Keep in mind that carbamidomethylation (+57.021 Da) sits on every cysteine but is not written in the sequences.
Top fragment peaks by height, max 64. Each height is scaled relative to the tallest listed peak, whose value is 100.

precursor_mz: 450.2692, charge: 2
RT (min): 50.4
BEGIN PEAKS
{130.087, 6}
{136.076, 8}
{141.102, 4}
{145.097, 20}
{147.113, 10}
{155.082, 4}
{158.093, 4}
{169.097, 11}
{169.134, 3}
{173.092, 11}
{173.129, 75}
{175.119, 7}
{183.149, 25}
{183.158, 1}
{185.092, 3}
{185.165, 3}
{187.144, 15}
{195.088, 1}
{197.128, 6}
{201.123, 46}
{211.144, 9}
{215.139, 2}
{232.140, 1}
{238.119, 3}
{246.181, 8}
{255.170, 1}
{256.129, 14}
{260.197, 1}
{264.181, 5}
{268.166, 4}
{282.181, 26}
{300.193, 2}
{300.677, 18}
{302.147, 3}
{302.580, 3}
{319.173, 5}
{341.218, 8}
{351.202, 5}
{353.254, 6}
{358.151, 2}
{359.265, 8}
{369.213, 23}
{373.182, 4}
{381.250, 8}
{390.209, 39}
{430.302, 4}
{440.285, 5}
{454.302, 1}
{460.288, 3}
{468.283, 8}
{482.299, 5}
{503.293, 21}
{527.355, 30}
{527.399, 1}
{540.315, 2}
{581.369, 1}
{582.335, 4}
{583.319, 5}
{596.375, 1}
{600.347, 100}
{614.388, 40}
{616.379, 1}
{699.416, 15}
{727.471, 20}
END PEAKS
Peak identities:
ion	m/z
y6	600.347
a2	173.129
b2	201.123
y4	390.209
b3-18	282.181
int. PI-28	183.149
int. PIAS	369.213
y5	503.293
y6^2	300.677
y7	699.416
int. PI	211.144
int. VPIA	381.250
y1	175.119
int. VP	197.128
y6-17	583.319
y3	319.173
y1-17	158.093
y6-18	582.335
y4-17	373.182
y3-17	302.147
int. VP-28	169.134
b3	300.193
y2	232.140
b6	581.369
Interpretation: SIVPIASGR (prob. 99%)
Modified residues: none
Elemental formula: C39H70N12O12
Precursor error: +0.3 ppm
Explained intensity: 61%
Backbone bonds with an ion: 7 of 8

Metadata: Sample from Cajanus cajan. Conditions of this sample: material: leaf. The protease here was trypsin. Instrument for these spectra: Q Exactive HF.